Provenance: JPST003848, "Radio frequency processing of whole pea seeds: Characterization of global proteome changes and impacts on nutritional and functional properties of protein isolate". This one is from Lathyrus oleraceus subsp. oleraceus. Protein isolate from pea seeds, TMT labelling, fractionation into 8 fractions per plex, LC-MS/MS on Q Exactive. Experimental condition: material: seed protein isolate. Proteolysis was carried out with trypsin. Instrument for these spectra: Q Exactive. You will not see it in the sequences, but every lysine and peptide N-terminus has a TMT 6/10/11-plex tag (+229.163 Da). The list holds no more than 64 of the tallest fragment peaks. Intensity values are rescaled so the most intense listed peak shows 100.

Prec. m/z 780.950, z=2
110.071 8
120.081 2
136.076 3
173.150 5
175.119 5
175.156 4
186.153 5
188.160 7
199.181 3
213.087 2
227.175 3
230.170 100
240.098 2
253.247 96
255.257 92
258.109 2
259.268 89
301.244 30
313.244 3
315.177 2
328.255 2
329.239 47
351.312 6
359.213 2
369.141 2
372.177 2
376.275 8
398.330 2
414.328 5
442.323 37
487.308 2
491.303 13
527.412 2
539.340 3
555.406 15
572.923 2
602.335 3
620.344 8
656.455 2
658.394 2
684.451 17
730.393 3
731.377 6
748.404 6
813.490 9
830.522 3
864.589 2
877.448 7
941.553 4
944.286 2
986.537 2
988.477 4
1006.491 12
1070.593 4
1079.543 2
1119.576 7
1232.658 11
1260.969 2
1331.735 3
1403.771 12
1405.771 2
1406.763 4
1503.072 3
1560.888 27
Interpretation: VLLEEQEKD (0.99)
Modifications: only the fixed ones
Chemical formula: C63[13C]8H119N13[15N]2O23
Monoisotopic mass: 1559.8812 Da
Intensity explained: 48%
Backbone bonds with an ion: 7 of 8
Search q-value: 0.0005
Precursor neutral mass: 1559.885 Da
Order not fixed by the main ion series: K8-D9
Annotated peaks: 491.30 (y2), 620.34 (y3), 748.40 (y4), 877.45 (y5), 1006.49 (y6), 1119.58 (y7), 1232.66 (y8), 329.24 (b1), 442.32 (b2), 555.41 (b3), 684.45 (b4), 813.49 (b5), 941.55 (b6), 1070.59 (b7), 602.34 (y3-H2O), 730.39 (y4-H2O), 731.38 (y4-NH3), 988.48 (y6-H2O), 301.24 (a1), 414.33 (a2), 527.41 (a3), 656.46 (a4), 1560.89 (p), 372.18 (int. LEE), 230.17 (intact tag)